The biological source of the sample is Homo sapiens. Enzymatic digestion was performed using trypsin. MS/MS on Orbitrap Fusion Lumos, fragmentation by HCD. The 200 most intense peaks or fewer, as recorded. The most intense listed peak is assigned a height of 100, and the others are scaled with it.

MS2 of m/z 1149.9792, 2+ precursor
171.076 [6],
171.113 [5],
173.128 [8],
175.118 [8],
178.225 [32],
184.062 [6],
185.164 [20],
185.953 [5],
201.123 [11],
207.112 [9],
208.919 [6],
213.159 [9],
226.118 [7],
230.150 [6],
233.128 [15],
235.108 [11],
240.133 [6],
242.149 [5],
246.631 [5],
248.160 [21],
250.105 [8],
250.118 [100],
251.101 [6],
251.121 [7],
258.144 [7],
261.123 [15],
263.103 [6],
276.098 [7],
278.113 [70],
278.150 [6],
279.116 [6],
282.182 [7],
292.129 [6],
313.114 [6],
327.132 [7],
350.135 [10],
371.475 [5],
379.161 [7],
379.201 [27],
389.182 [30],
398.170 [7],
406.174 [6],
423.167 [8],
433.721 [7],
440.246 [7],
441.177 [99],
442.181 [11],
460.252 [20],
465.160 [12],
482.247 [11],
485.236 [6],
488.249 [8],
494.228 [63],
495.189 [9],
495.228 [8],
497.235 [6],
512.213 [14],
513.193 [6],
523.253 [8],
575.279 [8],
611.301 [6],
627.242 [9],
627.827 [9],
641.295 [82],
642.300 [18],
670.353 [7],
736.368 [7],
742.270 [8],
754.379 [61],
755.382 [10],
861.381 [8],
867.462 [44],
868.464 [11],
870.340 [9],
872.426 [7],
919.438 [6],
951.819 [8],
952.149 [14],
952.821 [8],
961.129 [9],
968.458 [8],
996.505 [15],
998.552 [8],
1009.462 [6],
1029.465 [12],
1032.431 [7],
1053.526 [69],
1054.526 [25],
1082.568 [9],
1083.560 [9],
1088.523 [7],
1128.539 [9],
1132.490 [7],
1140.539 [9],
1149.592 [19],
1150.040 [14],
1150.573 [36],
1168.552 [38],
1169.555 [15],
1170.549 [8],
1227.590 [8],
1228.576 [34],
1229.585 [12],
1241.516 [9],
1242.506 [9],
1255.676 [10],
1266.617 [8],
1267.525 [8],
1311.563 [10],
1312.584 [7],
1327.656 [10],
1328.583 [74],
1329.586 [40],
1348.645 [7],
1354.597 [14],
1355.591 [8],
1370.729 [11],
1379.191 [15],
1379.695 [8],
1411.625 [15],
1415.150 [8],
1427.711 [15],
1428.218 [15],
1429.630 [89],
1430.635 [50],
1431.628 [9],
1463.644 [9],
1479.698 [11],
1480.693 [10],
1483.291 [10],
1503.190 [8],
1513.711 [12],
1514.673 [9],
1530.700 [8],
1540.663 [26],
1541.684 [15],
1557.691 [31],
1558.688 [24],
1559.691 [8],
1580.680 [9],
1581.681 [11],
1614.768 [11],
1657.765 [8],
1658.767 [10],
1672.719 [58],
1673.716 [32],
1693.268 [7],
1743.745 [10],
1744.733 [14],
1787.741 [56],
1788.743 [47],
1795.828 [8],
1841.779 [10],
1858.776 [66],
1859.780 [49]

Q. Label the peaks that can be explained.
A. 248.160 y2+, 379.201 y3+, 494.228 y4+, 641.295 y5+, 754.379 y6+, 867.462 y7+, 996.505 y8+, 1053.526 y9+, 1168.552 y10+, 1328.583 y11+, 1429.630 y12+, 1557.691 y13+, 1672.719 y14+, 1787.741 y15+, 1858.776 y16+, 278.113 b2+, 441.177 b3+, 512.213 b4+, 627.242 b5+, 742.270 b6+, 230.150 y2-H2O+, 736.368 y6-H2O+, 1311.563 y11-NH3+, 1411.625 y12-H2O+, 1540.663 y13-NH3+, 423.167 b3-H2O+, 495.189 b4-NH3+, 250.118 a2+, 207.112 internal YA-CO, 235.108 internal YA, 263.103 internal FN(deam), 327.132 internal YY, 350.135 internal YAD, 398.170 internal YYA, 465.160 internal YADN(deam), 513.193 internal YYAD, 251.121 a2+ isotope, 279.116 b2+ isotope, 442.181 b3+ isotope, 495.228 y4+ isotope, 642.300 y5+ isotope, 755.382 y6+ isotope, 868.464 y7+ isotope, 1054.526 y9+ isotope, 1169.555 y10+ isotope, 1170.549 y10+ 2nd isotope, 1329.586 y11+ isotope, 1430.635 y12+ isotope, 1431.628 y12+ 2nd isotope, 1558.688 y13+ isotope, 1559.691 y13+ 2nd isotope, 1673.716 y14+ isotope, 1788.743 y15+ isotope, 1859.780 y16+ isotope

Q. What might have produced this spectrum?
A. NYYADN(deam)QTC(cam)DGELLFN(deam)MTK
Match confidence: 99%